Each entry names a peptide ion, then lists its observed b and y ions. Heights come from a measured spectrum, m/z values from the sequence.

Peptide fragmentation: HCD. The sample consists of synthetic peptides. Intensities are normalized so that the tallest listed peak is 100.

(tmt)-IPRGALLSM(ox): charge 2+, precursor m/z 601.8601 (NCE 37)
166.053 38 y(1)+
253.085 51 y(2)+
327.218 4 b(4)++
343.254 100 b(1)+
362.737 15 b(5)++
419.279 54 b(6)++
440.307 4 b(2)+
475.821 68 b(7)++
519.337 59 b(8)++
596.408 7 b(3)+
653.430 4 b(4)+
724.467 15 b(5)+
837.551 44 b(6)+
860.466 35 y(8)+
950.635 24 b(7)+
1037.667 7 b(8)+

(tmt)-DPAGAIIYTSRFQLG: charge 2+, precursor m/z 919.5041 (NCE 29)
345.197 100 b(1)+
442.250 3 b(2)+
513.287 7 b(3)+
570.308 5 b(4)+
641.346 12 b(5)+
687.883 9 b(11)++
707.383 3 y(6)+
747.409 5 y(14)++
754.430 13 b(6)+
761.417 5 b(12)++
808.431 5 y(7)+
825.446 14 b(13)++
867.514 14 b(7)+
881.988 12 b(14)++
971.495 9 y(8)+
1030.577 7 b(8)+
1084.579 9 y(9)+
1131.625 2 b(9)+
1197.663 6 y(10)+
1218.657 1 b(10)+
1268.700 3 y(11)+
1325.721 6 y(12)+
1493.811 50 y(14)+

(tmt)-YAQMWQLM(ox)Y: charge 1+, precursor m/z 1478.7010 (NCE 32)
329.117 4 y(2)+
393.234 21 b(1)+
464.271 28 b(2)+
592.329 75 b(3)+
723.370 82 b(4)+
909.449 56 b(5)+
1037.508 100 b(6)+
1150.592 48 b(7)+
1297.627 5 b(8)+

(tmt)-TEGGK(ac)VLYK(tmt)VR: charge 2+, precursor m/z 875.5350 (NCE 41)
175.119 87 y(1)+
274.187 16 y(2)+
331.218 63 b(1)+
460.260 50 b(2)+
517.282 8 b(3)+
574.303 16 b(4)+
631.445 11 y(3)+
645.908 6 y(9)++
738.945 10 b(9)++
744.409 100 b(5)+
794.509 11 y(4)+
843.477 34 b(6)+
907.593 12 y(5)+
956.561 35 b(7)+
1119.625 15 b(8)+
1290.810 24 y(9)+
1419.852 7 y(10)+
1575.951 8 b(10)+

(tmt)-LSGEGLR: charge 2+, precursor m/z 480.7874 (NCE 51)
175.119 100 y(1)+
288.203 5 y(2)+
343.254 20 b(1)+
345.224 19 y(3)+
430.286 17 b(2)+
487.308 28 b(3)+
531.289 2 y(5)+
616.350 23 b(4)+
618.321 5 y(6)+
673.372 10 b(5)+

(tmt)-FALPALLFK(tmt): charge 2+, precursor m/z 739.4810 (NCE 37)
376.276 31 y(1)+
377.239 32 b(1)+
448.276 88 b(2)+
523.344 29 y(2)+
561.360 80 b(3)+
636.428 21 y(3)+
658.413 2 b(4)+
729.450 16 b(5)+
749.512 12 y(4)+
820.549 6 y(5)+
842.534 16 b(6)+
917.602 100 y(6)+
955.618 13 b(7)+
1030.686 13 y(7)+
1101.723 13 y(8)+
1102.686 8 b(8)+

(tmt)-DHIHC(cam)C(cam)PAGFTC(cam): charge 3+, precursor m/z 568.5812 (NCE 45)
179.048 100 y(1)+
241.632 2 b(2)++
280.096 22 y(2)+
298.174 2 b(3)++
345.197 48 b(1)+
366.703 40 b(4)++
446.718 23 b(5)++
482.256 81 b(2)+
526.734 18 b(6)++
575.260 3 b(7)++
595.340 59 b(3)+
610.779 2 b(8)++
732.399 12 b(4)+
892.430 2 b(5)+

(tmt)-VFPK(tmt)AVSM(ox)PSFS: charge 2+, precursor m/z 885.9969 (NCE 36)
253.118 15 y(2)+
329.239 66 b(1)+
340.150 3 y(3)+
437.203 33 y(4)+
476.307 45 b(2)+
550.865 49 b(6)++
584.238 1 y(5)+
594.381 100 b(7)++
667.899 27 b(8)++
716.425 1 b(9)++
759.941 11 b(10)++
833.476 3 b(11)++
930.618 9 b(4)+
1001.655 11 b(5)+
1100.723 12 b(6)+
1187.755 15 b(7)+
1295.687 2 y(10)+
1334.791 3 b(8)+
1442.755 1 y(11)+

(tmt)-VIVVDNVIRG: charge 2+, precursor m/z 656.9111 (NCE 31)
329.239 60 b(1)+
442.323 20 b(2)+
541.391 20 b(3)+
558.336 100 y(5)+
619.395 40 b(9)++
755.486 80 b(5)+
984.584 40 y(9)+

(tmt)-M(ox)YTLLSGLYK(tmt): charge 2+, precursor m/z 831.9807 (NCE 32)
376.276 97 y(1)+
377.206 31 b(1)+
539.339 52 y(2)+
540.269 14 b(2)+
641.317 20 b(3)+
652.423 14 y(3)+
709.445 62 y(4)+
754.401 30 b(4)+
796.477 100 y(5)+
867.485 25 b(5)+
909.561 59 y(6)+
954.517 11 b(6)+
1011.538 10 b(7)+
1022.645 45 y(7)+
1123.692 32 y(8)+
1286.756 50 y(9)+